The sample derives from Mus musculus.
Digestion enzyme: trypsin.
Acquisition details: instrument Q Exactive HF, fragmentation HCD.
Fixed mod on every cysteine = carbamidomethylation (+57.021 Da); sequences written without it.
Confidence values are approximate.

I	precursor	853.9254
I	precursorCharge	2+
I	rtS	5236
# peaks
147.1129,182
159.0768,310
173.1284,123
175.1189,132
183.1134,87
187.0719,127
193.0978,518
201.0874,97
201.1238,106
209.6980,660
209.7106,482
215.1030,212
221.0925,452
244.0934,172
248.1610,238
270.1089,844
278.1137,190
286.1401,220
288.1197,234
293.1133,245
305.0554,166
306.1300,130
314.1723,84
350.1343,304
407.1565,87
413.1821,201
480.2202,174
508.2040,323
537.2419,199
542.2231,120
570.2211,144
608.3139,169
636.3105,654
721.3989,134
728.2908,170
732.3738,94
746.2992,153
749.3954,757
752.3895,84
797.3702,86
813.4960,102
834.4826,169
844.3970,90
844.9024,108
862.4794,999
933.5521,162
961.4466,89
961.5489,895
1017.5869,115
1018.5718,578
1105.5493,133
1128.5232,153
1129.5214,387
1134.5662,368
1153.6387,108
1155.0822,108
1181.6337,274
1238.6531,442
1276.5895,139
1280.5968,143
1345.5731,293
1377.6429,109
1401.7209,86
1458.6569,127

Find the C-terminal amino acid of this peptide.
Threonine, written T.

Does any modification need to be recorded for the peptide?
Negative.

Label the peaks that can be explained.
m/z 306.1300: y3
m/z 746.2992: y7
m/z 480.2202: b4
m/z 537.2419: b5
m/z 636.3105: b6
m/z 749.3954: b7
m/z 862.4794: b8
m/z 961.5489: b9
m/z 1018.5718: b10
m/z 1181.6337: b11
m/z 1238.6531: b12
m/z 1401.7209: b13
m/z 159.0768: y2-H2O
m/z 288.1197: y3-H2O
m/z 508.2040: y5-H2O
m/z 728.2908: y7-H2O
m/z 732.3738: b7-NH3
m/z 608.3139: a6
m/z 721.3989: a7
m/z 834.4826: a8
m/z 933.5521: a9
m/z 1153.6387: a11
m/z 187.0719: internal-EG
m/z 193.0978: internal-GY-CO
m/z 221.0925: internal-GY
m/z 278.1137: internal-GYG
m/z 293.1133: internal-YE
m/z 350.1343: internal-GYE
m/z 407.1565: internal-GYEG

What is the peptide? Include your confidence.
1. NLDHGVLLVGYGYEGT, very high, 99%

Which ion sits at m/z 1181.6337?
That's b11 at m/z 1181.6337, in other words the first 11 residues (NLDHGVLLVGY), charge 1+.